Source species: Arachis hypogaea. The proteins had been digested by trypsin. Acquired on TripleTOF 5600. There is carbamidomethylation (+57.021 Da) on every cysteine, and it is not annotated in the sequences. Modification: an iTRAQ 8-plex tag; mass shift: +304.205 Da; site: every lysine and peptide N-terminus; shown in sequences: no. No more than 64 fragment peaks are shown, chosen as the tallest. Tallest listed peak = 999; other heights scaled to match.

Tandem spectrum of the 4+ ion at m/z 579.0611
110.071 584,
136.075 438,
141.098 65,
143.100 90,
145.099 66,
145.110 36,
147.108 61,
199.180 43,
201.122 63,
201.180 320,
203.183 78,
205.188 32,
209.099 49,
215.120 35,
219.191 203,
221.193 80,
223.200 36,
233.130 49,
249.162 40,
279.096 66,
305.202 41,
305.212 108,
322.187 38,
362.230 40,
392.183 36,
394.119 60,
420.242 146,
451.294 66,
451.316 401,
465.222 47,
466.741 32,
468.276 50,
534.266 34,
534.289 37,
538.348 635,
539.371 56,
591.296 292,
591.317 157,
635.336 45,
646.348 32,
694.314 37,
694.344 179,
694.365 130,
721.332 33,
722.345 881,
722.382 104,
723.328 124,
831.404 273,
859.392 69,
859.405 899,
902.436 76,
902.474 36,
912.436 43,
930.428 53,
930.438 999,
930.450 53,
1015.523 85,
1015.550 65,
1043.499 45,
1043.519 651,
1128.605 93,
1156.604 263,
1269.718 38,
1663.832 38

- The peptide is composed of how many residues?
  A total of 15 residues.

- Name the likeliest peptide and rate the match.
  DNGMHALIIYDDLSK (0.99)

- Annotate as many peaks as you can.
  451.316 y1, 538.348 y2, 420.242 b1, 534.289 b2, 591.296 b3, 722.345 b4, 859.405 b5, 930.438 b6, 1043.519 b7, 1156.604 b8, 1269.718 b9, 912.436 b6-H2O, 694.344 a4, 831.404 a5, 1015.523 a7, 1128.605 a8, 201.122 int. LS, 279.096 int. YD, 322.187 int. HAL, 392.183 int. IYD, 110.071 imm(H), 136.075 imm(Y), 305.212 cleaved tag

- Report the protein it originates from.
  ATP synthase subunit alpha (atp1, A0A8F2YUP9), residues 262 to 276.